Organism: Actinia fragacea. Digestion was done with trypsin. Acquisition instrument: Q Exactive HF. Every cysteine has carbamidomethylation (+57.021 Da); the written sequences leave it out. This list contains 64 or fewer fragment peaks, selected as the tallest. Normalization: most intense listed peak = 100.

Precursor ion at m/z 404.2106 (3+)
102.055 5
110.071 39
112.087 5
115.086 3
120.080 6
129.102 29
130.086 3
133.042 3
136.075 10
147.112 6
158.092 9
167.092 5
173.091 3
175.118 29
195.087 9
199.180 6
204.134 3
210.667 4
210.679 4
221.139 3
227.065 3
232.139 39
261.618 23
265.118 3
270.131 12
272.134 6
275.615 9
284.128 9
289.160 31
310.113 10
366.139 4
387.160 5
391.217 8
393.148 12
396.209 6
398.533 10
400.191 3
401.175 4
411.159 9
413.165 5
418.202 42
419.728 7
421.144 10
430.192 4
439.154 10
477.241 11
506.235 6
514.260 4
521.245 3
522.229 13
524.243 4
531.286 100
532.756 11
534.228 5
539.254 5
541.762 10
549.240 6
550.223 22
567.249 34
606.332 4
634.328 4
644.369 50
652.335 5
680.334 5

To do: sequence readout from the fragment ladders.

A neutral mass of 1209.610 Da follows from the precursor at m/z 404.2106 with charge 3+.

y series | from C-terminus | start H2O + H+ (19.018):
y1 175.118: +156.100 = R
y2 289.160: +114.042 = N
y3 418.202: +129.042 = E
y4 531.286: +113.084 = L/I
y5 644.369: +113.083 = L/I
End of the y ladder to MH+: 566.25 = a stretch of undetermined residues

b series, N-terminal residue first, counted from a proton (1.007):
b ion 430.192: +429.185 = a stretch of undetermined residues
b ion 567.249: +137.057 = H
b ion 680.334: +113.085 = L/I

These singly charged ions give only part of the sequence: <429.185>HLLENR. I and L are not distinguished.

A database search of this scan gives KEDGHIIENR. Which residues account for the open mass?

429.185: KEDG, 429.186 by calculation
The whole peptide comes to 1209.610 Da, against 1209.610 measured.

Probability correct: 0.99
Ions assigned: 102.06 [imm(E)], 110.07 [imm(H)], 112.09 [imm(R-NH3)], 158.09 [y1-NH3+], 167.09 [int. GH-CO], 175.12 [y1+], 195.09 [int. GH], 272.13 [y2-NH3+], 275.62 [b5-NH3++], 284.13 [b5++], 289.16 [y2+], 310.11 [int. DGH], 391.22 [y6++], 398.53 [prec-NH3+++], 400.19 [y3-H2O+], 401.18 [y3-NH3+], 413.17 [b4-NH3+], 418.20 [y3+], 419.73 [y7++], 430.19 [b4+], 439.15 [int. EDGH], 477.24 [y8++], 514.26 [y4-NH3+], 531.29 [y4+], 532.76 [y9-H2O++], 539.25 [a5+], 541.76 [y9++], 549.24 [b5-H2O+], 550.22 [b5-NH3+], 567.25 [b5+], 644.37 [y5+], 652.34 [a6+], 680.33 [b6+]